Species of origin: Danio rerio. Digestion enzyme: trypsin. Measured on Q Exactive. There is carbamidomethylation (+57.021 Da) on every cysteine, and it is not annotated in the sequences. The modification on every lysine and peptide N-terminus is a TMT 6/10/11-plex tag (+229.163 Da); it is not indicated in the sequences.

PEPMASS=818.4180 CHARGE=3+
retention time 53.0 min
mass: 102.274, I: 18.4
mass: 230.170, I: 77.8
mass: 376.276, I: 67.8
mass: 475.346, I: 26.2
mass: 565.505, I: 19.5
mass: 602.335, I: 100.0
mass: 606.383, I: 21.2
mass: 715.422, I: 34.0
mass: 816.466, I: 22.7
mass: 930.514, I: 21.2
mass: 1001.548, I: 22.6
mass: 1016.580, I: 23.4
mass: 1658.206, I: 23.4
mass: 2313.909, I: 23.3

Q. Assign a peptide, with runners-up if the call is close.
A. {"SVADITNACFEPANQMVK": 0.99}

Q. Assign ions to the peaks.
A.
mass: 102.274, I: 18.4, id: n/a
mass: 230.170, I: 77.8, id: cleaved tag
mass: 376.276, I: 67.8, id: y1
mass: 475.346, I: 26.2, id: y2
mass: 565.505, I: 19.5, id: n/a
mass: 602.335, I: 100.0, id: b4
mass: 606.383, I: 21.2, id: y3
mass: 715.422, I: 34.0, id: b5
mass: 816.466, I: 22.7, id: b6
mass: 930.514, I: 21.2, id: b7
mass: 1001.548, I: 22.6, id: b8
mass: 1016.580, I: 23.4, id: y7
mass: 1658.206, I: 23.4, id: n/a
mass: 2313.909, I: 23.3, id: n/a